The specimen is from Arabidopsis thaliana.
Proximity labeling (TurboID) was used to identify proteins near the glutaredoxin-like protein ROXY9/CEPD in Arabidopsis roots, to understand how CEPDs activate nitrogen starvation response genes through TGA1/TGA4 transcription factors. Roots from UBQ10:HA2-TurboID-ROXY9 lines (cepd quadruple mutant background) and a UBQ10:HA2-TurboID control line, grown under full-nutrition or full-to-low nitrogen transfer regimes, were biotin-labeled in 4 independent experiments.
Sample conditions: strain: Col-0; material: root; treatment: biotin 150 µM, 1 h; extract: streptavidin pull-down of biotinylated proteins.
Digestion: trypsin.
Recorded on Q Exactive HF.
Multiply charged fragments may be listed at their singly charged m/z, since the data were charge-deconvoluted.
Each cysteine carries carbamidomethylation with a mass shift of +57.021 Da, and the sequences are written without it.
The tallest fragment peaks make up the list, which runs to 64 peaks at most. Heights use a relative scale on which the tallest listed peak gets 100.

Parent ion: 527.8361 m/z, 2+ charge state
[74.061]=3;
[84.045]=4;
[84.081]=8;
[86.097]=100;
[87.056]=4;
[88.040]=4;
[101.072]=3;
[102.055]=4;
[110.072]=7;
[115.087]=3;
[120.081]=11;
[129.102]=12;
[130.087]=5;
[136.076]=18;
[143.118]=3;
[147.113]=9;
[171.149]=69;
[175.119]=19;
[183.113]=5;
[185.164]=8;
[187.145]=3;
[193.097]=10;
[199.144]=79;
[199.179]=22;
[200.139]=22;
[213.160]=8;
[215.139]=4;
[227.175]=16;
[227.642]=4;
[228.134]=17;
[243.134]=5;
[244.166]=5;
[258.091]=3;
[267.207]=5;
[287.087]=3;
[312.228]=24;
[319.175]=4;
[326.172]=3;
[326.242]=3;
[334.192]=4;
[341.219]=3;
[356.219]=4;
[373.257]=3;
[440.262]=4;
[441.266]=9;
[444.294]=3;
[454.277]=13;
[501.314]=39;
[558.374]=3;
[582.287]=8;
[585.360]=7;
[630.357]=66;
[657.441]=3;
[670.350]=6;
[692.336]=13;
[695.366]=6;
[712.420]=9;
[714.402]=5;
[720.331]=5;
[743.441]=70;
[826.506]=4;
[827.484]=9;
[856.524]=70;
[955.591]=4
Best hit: VVILEGAVVR
Confidence in the match: confident, 99%
Modified residues: none; Molecular formula: C48H87N13O13; Monoisotopic mass: 1053.6546 Da; Intensity explained: 71%; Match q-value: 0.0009; Neutral mass: 1053.658 Da
Labelled peaks: immonium E-H2O 84.05; immonium L/I 86.10; immonium E 102.06; a2+ 171.15; y1+ 175.12; int VI-CO 185.16; b2+ 199.14; int IL-CO 199.18; int VI 213.16; int LE-CO 215.14; int IL 227.18; int GAV 228.13; int LE 243.13; b3+ 312.23; int VIL 326.24; int ILE 356.22; y3+ 373.26; y4+ 444.29; y5+ 501.31; y6+ 630.36; y7+ 743.44; y8+ 856.52; y9+ 955.59